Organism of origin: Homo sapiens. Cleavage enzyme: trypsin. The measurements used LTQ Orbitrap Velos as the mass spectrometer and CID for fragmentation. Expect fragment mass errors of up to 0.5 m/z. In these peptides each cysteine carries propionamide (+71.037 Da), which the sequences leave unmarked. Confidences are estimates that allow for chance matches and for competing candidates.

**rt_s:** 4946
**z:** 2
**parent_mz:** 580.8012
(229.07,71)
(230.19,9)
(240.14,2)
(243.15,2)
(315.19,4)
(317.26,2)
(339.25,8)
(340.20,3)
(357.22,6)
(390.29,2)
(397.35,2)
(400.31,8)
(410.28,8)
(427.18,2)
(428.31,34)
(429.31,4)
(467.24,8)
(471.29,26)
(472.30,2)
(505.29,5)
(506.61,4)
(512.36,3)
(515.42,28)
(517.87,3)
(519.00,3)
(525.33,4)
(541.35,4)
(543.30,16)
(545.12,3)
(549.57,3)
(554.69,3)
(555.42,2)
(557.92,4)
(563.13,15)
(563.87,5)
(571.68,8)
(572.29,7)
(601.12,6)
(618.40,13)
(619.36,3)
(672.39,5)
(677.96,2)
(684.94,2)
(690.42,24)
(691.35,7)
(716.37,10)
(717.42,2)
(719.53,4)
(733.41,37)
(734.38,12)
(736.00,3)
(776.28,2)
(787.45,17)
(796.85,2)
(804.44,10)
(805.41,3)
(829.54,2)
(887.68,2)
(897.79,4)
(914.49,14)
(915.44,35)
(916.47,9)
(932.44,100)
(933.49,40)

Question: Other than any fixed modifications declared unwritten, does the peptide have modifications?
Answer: No, nothing to report.

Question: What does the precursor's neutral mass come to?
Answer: The expression (m/z − 1.00728) × 2 evaluates to 1159.588 Da.

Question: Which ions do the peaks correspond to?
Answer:
ion	m/z
y2	229.07
b3-18	240.14
b4	315.19
y3-18	339.25
y3	357.22
a5	400.31
b5-18	410.28
b5	428.31
b5 M+1	429.31
y4	471.29
y4 M+1	472.30
b6-18	525.33
b6	543.30
p-18^2+	571.68
y5	618.40
y5 M+1	619.36
b7-18	672.39
b7	690.42
b7 M+1	691.35
y6-17	716.37
y6-17 M+1	717.42
y6	733.41
y6 M+1	734.38
b8-17	787.45
b8	804.44
b8 M+1	805.41
y7-17	829.54
b9-18	914.49
b9-17	915.44
b9-17 M+1	916.47
b9	932.44
b9 M+1	933.49

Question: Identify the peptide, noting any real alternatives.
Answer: LSGGIDFNQPL
Confidence: confident, 99%
Next best: n/a